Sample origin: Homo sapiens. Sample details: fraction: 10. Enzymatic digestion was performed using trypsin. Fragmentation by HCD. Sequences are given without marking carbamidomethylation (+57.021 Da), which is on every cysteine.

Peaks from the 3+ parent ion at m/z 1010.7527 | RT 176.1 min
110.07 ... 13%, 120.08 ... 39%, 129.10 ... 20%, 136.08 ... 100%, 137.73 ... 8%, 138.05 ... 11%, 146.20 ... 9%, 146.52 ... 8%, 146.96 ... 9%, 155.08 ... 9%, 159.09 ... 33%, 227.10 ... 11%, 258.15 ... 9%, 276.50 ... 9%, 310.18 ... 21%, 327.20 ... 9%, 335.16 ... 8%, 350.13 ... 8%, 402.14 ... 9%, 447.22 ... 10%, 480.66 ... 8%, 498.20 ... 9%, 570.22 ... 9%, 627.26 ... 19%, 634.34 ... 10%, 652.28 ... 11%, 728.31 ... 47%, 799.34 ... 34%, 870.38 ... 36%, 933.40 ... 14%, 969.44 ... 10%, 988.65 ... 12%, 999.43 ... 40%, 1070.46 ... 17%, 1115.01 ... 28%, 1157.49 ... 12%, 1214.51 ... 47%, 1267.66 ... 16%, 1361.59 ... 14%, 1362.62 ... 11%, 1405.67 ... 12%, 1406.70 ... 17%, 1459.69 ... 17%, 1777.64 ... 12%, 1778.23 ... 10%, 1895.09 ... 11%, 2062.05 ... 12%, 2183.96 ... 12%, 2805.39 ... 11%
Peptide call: ADYPEGDGNWANYNTFGSAEAATSDDYK with an M+1 precursor
Conf.: favoured, 70%
Next best: ADYPEGDGN(+0.98)WANYNTFGSAEAATSDDYK (outside chance, 5%); ADYPEGDGNWAN(+0.98)YNTFGSAEAATSDDYK (outside chance, 5%); ADYPEGDGNWANYN(+0.98)TFGSAEAATSDDYK (outside chance, 5%)
Protein match: Intelectin-2 (ITLN2, Q8WWU7) | Taxon: Homo sapiens | Observed mass: 3029.236 Da (M+1 peak)
Fragment matches (top candidate):
ion	m/z
y2	310.18
y5	627.26
y6	728.31
y7	799.34
y8	870.38
y9	999.43
y10	1070.46
y11	1157.49
y12	1214.51
y13	1361.59
b3	350.13
y1-H2O	129.10
internal PE	227.10
immonium F	120.08
immonium Y	136.08
immonium W	159.09